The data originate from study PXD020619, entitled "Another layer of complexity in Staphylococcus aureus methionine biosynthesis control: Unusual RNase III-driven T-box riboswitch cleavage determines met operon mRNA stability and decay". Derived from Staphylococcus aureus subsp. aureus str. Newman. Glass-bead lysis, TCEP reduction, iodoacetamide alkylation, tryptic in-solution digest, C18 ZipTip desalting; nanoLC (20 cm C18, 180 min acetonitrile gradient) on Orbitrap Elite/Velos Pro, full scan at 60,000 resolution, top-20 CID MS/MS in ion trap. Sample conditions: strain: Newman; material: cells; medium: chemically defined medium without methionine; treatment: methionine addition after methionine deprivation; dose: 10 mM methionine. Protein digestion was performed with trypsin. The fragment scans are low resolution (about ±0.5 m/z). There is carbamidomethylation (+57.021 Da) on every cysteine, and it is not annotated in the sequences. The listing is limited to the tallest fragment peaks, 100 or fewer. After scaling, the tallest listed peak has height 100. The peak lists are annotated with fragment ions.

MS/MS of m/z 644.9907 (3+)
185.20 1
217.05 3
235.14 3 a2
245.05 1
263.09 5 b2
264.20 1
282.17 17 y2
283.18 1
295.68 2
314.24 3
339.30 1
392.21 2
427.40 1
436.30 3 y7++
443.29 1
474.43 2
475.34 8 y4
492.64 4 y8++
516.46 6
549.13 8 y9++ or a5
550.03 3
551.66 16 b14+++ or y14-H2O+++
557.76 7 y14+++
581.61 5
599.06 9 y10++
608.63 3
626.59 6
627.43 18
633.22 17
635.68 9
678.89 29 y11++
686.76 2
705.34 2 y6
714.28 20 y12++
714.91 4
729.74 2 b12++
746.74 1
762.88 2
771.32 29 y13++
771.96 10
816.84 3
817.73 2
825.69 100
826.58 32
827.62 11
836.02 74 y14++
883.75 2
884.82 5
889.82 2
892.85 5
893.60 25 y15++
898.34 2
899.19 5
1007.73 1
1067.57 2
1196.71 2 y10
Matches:
  FDENACVIIR(+10.01)DDK(+8.01)GPR(+10.01): 99%
Molecular formula: C62[13C]18H129N15[15N]10O27S; Calculated mass: 1931.9518 Da; Precursor error: -0.8 ppm; Matched intensity: 49%; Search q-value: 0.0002; Protein match: Large ribosomal subunit protein uL14 (rplN, A6QJ82); Protein's organism: Staphylococcus aureus; Observed mass: 1931.950 Da